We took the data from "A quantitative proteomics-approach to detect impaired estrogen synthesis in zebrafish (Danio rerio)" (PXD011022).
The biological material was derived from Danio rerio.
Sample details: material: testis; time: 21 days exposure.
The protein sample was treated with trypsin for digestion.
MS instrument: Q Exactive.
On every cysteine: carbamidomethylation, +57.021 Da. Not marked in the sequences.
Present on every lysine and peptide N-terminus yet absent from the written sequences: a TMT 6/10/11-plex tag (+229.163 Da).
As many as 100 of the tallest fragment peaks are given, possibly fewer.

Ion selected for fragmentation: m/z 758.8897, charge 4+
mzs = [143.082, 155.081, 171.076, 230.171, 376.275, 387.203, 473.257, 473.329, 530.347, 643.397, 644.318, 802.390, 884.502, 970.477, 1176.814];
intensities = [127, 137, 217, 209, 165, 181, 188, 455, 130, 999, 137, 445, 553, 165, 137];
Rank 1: GADGNTGPAGPAGPLGSAGPP(ox)GFP(ox)GAP(ox)GPK (prob. 0.30)
Labelled peaks: [(143.082, "int(P(ox)G-CO)"), (155.081, "int(GP)"), (171.076, "int(P(ox)G)"), (230.171, "whole tag"), (376.275, "y(1)"), (473.257, "b(3)"), (473.329, "y(2)"), (530.347, "y(3)"), (643.397, "y(4)"), (644.318, "b(5)"), (802.390, "b(7)"), (884.502, "y(7)"), (970.477, "b(9)")]